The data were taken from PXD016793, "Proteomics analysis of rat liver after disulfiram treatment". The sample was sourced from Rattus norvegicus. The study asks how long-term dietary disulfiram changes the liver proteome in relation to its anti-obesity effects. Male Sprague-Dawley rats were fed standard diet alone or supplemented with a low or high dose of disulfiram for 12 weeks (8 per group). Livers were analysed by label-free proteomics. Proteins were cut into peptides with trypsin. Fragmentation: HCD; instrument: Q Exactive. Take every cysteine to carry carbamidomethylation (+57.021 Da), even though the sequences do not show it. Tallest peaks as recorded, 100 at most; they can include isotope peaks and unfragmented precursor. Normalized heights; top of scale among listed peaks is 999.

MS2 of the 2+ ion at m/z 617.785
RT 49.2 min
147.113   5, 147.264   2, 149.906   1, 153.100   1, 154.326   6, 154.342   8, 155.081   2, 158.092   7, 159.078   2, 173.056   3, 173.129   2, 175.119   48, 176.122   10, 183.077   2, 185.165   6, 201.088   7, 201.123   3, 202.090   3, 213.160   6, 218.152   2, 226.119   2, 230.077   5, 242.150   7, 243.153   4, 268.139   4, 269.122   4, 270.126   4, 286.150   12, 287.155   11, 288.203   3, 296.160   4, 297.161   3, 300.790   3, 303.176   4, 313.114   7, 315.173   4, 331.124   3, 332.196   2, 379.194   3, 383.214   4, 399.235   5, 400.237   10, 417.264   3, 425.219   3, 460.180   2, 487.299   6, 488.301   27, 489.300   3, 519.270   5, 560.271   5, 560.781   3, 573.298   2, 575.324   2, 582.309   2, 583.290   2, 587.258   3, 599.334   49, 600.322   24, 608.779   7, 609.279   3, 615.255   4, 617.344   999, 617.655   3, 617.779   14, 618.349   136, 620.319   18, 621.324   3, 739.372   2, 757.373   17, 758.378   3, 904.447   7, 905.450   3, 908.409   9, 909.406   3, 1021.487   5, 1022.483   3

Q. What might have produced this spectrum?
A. N[Deamidated]GGTFHTCALR (very high)

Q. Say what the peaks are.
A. 158.09 y_1-NH3, 173.06 b_2, 175.12 y_1, 176.12 y_1+i, 230.08 b_3, 288.20 y_2, 313.11 b_4-H2O, 331.12 b_4, 379.19 y_6²⁺, 460.18 b_5-H2O, 519.27 y_4, 560.27 y_10²⁺, 587.26 a_6, 608.78 precursor-H2O²⁺, 609.28 precursor-H2O²⁺+i, 615.26 b_6, 620.32 y_5, 621.32 y_5+i, 739.37 y_6-H2O, 757.37 y_6, 758.38 y_6+i, 904.45 y_7, 905.45 y_7+i

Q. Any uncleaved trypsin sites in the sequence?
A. No missed sites.